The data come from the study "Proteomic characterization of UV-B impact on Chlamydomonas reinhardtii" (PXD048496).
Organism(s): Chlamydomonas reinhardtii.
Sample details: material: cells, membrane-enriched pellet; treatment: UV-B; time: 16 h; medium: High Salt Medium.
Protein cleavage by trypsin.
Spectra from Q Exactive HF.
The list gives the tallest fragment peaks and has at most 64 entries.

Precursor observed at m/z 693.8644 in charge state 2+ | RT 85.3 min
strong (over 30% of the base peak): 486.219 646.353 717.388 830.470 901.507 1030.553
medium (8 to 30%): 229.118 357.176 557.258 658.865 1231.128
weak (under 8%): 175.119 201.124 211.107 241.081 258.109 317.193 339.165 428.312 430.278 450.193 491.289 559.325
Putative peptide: (fo)-SLQEALASELAAR
Match confidence: fairly confident, 90%
PTMs: formylation on the N-terminus | Calculated mass: 1385.7151 Da | Share of listed intensity explained: 94% | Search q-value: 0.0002 | Protein match: ATP synthase gamma chain, chloroplastic (ATPC, P12113) | Position in protein: 300-312 | Taxon: Chlamydomonas reinhardtii | Measured neutral mass: 1385.714 Da | Stretches of unproven order: S1-L2
Peak assignments: 175.119 = y1; 317.193 = y3; 430.278 = y4; 559.325 = y5; 646.353 = y6; 717.388 = y7; 830.470 = y8; 901.507 = y9; 1030.553 = y10; 229.118 = b2; 357.176 = b3; 486.219 = b4; 557.258 = b5; 211.107 = b2-H2O; 339.165 = b3-H2O; 201.124 = a2; 258.109 = internal QE